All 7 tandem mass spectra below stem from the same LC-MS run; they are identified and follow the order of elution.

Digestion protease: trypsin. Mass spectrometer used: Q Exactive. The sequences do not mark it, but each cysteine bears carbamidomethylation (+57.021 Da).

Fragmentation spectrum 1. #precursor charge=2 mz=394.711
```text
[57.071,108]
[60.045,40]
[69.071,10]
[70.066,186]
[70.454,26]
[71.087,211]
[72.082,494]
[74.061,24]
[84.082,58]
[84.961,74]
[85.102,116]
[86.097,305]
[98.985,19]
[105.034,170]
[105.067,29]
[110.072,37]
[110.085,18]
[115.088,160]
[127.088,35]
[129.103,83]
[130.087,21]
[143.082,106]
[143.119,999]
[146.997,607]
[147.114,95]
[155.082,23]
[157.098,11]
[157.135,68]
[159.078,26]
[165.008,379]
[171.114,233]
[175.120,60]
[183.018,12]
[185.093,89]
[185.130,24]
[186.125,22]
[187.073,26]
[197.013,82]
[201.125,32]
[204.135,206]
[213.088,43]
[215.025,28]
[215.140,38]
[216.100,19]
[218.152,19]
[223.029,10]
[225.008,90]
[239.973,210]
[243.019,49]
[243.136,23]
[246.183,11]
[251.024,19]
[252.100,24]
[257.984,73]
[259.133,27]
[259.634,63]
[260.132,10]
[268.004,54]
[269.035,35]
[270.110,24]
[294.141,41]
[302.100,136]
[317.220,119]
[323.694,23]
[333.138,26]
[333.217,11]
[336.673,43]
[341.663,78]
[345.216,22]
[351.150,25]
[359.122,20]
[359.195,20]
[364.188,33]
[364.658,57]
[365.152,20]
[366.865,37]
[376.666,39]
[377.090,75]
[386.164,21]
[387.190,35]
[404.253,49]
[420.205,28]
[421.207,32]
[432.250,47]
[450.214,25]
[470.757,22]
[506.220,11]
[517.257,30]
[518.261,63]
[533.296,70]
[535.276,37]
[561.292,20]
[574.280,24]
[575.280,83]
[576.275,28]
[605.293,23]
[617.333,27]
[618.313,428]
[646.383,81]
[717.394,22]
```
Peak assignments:
y1	147.114
y2	204.135
y3	317.220
y4	432.250
y5	561.292
y6	618.313
y7^2	359.195
b2	171.114
y1-H2O	129.103
y1-NH3	130.087
y2-H2O	186.125
a2	143.119
GED internal	302.100
imm(V)	72.082
imm(K-NH3)	84.082
imm(L/I)	86.097
Candidate: AVGEDIGK
Estimated confidence: near certain, 99%
Not ruled out: none close
Theoretical neutral mass: 787.4076 Da
Likely also present: DPGPGGMR, 2+, precursor 393.68. Ions: y1 175.120, b2 213.088, b3 270.110, y4 420.205, y5 517.257, y6 574.280

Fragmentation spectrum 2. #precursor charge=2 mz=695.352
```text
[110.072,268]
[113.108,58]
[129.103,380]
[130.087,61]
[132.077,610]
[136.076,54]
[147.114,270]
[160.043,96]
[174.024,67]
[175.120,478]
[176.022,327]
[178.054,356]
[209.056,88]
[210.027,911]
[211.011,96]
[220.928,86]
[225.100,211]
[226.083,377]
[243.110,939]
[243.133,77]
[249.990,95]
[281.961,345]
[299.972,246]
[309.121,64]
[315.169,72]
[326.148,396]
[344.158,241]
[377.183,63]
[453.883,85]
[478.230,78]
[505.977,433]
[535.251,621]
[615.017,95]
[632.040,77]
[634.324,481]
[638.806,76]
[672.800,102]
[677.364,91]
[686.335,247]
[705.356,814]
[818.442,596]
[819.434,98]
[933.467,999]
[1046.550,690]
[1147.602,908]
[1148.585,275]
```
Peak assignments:
y1	175.120
y3	377.183
y4	478.230
y5	535.251
y6	634.324
y7	705.356
y8	818.442
y9	933.467
y10	1046.550
y11	1147.602
b2	243.110
b3	344.158
b2-H2O	225.100
b2-NH3	226.083
b3-H2O	326.148
Candidate: NQTLDIAVGTSDR
Estimated confidence: near certain, 99%
Not ruled out: none close
Theoretical neutral mass: 1388.6896 Da

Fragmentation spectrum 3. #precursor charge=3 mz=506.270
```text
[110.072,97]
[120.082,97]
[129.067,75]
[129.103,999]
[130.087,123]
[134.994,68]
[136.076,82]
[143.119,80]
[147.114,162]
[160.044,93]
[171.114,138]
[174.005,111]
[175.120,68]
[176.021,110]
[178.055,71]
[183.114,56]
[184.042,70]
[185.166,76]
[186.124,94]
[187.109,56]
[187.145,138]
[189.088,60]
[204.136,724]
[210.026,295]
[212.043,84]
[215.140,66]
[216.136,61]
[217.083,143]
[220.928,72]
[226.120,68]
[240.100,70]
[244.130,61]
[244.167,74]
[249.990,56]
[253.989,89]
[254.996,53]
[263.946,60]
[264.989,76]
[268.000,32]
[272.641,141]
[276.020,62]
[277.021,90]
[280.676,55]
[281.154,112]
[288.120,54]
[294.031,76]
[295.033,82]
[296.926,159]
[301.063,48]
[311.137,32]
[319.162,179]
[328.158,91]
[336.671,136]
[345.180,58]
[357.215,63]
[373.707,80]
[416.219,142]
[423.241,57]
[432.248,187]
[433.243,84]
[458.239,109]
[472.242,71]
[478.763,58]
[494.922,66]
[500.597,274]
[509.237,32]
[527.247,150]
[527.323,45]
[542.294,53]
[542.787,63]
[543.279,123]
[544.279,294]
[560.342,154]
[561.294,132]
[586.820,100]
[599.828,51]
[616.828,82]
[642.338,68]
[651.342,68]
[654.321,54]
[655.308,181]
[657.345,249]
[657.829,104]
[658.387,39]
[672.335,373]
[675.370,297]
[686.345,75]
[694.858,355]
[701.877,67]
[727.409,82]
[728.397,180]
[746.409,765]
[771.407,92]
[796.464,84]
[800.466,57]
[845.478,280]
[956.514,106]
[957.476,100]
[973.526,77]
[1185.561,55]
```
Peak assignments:
y1	147.114
y2	204.136
y3	319.162
y4	432.248
y5	560.342
y5^2	280.676
y6	675.370
y7	746.409
y7^2	373.707
y8	845.478
y8^2	423.241
y11^2	586.820
y12^2	651.342
y13^2	694.858
b2	216.136
b3	345.180
b4	416.219
b5	544.279
b5^2	272.641
b6	672.335
b6^2	336.671
b7	771.407
b9	957.476
b11^2	599.828
b12^2	657.345
y1-H2O	129.103
y1-NH3	130.087
y2-H2O	186.124
y2-NH3	187.109
y7-H2O	728.397
y9-NH3	956.514
y9-NH3^2	478.763
y10-H2O^2	542.294
y10-NH3^2	542.787
y12-H2O^2	642.338
y13-NH3^2	686.345
b5-NH3	527.247
b6-H2O	654.321
b6-NH3	655.308
b6-NH3^2	328.158
prec-NH3^3	500.597
VA-CO internal	143.119
VA internal	171.114
SE-CO internal	189.088
SE internal	217.083
DK internal	244.130
SEA internal	288.120
DKL internal	357.215
DKLD internal	472.242
Candidate: KSEAQQVADKLDGK
Estimated confidence: near certain, 99%
Not ruled out: none close
Theoretical neutral mass: 1515.7893 Da

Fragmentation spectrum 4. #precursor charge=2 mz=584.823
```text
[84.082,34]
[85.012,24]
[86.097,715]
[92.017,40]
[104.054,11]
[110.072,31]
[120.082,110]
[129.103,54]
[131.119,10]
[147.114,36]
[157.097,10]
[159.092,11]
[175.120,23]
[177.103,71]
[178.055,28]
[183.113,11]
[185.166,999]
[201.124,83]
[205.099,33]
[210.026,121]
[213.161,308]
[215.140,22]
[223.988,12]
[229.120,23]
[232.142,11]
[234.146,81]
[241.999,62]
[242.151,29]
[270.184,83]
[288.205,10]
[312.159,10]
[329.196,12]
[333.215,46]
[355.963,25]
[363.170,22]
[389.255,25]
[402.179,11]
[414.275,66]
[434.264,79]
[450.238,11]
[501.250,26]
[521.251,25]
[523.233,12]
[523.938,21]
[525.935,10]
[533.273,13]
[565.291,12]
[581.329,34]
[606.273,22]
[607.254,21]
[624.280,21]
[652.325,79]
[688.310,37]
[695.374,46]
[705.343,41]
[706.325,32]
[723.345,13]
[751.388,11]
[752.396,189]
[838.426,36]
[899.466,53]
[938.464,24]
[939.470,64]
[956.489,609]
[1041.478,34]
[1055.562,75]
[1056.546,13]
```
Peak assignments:
y1	147.114
y2	234.146
y3	333.215
y4	434.264
y5	581.329
y6	695.374
y7	752.396
y8	899.466
y8^2	450.238
y9	956.489
y10	1055.562
b2	213.161
b3	270.184
y1-H2O	129.103
y9-NH3	939.470
a2	185.166
VG internal	157.097
GF-CO internal	177.103
TV-H2O internal	183.113
TV internal	201.124
GF internal	205.099
NFT internal	363.170
imm(K-NH3)	84.082
imm(L/I)	86.097
imm(F)	120.082
Candidate: LVGFGNFTVSK
Estimated confidence: near certain, 99%
Not ruled out: none close
Theoretical neutral mass: 1167.6288 Da

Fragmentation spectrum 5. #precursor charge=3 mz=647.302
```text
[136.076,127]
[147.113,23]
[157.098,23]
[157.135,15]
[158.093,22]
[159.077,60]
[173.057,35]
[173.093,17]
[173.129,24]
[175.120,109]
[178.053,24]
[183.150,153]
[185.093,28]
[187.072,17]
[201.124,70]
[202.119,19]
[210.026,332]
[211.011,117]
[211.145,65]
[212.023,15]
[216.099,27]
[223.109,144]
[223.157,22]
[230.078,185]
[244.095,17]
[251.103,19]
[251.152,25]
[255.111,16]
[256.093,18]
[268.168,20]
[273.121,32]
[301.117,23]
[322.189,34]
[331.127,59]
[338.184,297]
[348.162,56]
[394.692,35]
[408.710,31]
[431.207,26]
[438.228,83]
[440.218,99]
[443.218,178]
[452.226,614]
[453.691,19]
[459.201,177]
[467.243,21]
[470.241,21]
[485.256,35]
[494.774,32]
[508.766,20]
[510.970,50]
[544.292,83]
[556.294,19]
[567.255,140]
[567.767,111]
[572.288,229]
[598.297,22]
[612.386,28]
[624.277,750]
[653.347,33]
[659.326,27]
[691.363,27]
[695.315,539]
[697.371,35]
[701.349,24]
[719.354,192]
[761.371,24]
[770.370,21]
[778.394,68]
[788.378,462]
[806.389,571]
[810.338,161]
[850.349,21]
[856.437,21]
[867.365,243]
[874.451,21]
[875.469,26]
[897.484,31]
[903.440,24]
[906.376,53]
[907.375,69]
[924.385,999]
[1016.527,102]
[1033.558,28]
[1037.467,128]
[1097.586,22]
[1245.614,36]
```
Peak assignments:
y1	175.120
y2	338.184
y3	452.226
y4	567.255
y5	624.277
y6	695.315
y6^2	348.162
y7	810.338
y8	867.365
y9	924.385
y10	1037.467
y11^2	567.767
b2	251.103
b4	459.201
b5	572.288
b6	719.354
b7	806.389
b8	903.440
b9	1016.527
b9^2	508.766
y1-NH3	158.093
y8-NH3	850.349
y9-H2O	906.376
y9-H2O^2	453.691
b6-H2O	701.349
b7-H2O	788.378
b7-H2O^2	394.692
b8-H2O^2	443.218
a2	223.109
a4	431.207
a5	544.292
a6	691.363
a7	778.394
SP-CO internal	157.098
DA-CO internal	159.077
GD internal	173.057
PL-CO internal	183.150
SP internal	185.093
DA internal	187.072
PL internal	211.145
HL-CO internal	223.157
DN internal	230.078
GDA internal	244.095
HL internal	251.152
PLG internal	268.168
GGDA internal	301.117
AHL internal	322.189
PLGGD internal	440.218
YAHL internal	485.256
imm(Y)	136.076
Candidate: SYAHLFSPLGGDAGDNYR
Estimated confidence: near certain, 99%
Not ruled out: none close
Theoretical neutral mass: 1938.8860 Da

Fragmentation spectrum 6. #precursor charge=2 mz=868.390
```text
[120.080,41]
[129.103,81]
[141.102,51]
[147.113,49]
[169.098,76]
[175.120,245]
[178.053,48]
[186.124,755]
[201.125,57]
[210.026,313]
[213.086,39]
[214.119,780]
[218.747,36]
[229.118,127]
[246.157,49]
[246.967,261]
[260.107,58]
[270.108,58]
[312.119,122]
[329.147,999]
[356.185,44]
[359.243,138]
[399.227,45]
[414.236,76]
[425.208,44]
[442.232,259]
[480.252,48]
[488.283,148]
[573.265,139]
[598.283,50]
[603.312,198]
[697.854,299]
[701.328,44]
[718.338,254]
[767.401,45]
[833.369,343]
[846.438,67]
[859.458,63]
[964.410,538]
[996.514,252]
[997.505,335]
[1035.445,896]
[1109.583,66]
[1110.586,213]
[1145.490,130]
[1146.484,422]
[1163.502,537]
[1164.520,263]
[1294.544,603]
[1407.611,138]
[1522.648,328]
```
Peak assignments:
y1	175.120
y2	246.157
y3	359.243
y4	488.283
y5	603.312
y6	718.338
y7	833.369
y8	964.410
y9	1035.445
y10	1163.502
y11	1294.544
y12	1407.611
y13	1522.648
b2	214.119
b3	329.147
b4	442.232
b5	573.265
b6	701.328
y10-H2O	1145.490
y10-NH3	1146.484
b3-NH3	312.119
b4-NH3	425.208
a2	186.124
a4	414.236
DL-CO internal	201.125
DL internal	229.118
MQ internal	260.107
Candidate: NVDLMQAMDDDELAR
Estimated confidence: very likely, 90%
Not ruled out: none close
Theoretical neutral mass: 1734.7553 Da

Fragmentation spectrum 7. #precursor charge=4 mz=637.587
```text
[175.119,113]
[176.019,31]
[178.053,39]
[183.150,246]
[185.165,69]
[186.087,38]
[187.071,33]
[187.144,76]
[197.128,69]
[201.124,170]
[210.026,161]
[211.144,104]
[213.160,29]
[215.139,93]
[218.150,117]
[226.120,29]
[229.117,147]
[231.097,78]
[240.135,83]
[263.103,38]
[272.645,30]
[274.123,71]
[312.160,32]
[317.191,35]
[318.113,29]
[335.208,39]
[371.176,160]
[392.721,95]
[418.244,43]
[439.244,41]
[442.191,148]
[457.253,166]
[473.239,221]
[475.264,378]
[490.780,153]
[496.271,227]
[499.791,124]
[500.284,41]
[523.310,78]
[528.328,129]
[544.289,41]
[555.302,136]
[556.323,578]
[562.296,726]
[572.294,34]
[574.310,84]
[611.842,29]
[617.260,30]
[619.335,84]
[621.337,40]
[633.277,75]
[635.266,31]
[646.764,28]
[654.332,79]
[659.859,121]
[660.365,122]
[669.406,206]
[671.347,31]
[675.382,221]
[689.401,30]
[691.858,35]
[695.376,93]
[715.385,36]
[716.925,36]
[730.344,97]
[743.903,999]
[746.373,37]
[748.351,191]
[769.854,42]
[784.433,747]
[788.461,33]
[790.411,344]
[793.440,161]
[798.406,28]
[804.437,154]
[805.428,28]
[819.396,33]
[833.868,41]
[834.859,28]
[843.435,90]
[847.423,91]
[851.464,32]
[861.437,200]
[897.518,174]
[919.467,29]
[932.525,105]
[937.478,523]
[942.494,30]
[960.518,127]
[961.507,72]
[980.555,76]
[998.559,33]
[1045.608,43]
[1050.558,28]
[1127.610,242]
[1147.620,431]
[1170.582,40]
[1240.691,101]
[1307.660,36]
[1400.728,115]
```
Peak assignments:
y1	175.119
y3	317.191
y4	418.244
y5	475.264
y6	562.296
y7	675.382
y8	790.411
y9	937.478
y10	1050.558
y11	1147.620
y11^2	574.310
y12	1307.660
y12^2	654.332
b5	457.253
b6	556.323
b7	669.406
b7^2	335.208
b8	784.433
b8^2	392.721
b9	897.518
b10	998.559
b10^2	499.791
b11	1127.610
b12	1240.691
b13	1400.728
y6-H2O	544.289
y6-H2O^2	272.645
y9-H2O	919.467
b5-H2O	439.244
b10-H2O	980.555
b10-H2O^2	490.780
b11-H2O^2	555.302
b12-H2O^2	611.842
b13-H2O^2	691.858
a6	528.328
PI-CO internal	183.150
VI-CO internal	185.165
LT-CO internal	187.144
LT-H2O internal	197.128
IS internal	201.124
PI internal	211.144
VI internal	213.160
LT internal	215.139
ID internal	229.117
TE internal	231.097
FD internal	263.103
LC internal	274.123
LCP internal	371.176
PIFD internal	473.239
Candidate: RGGVSVIDLTELCPIFDISGTAAR
Estimated confidence: near certain, 99%
Not ruled out: none close
Theoretical neutral mass: 2546.3163 Da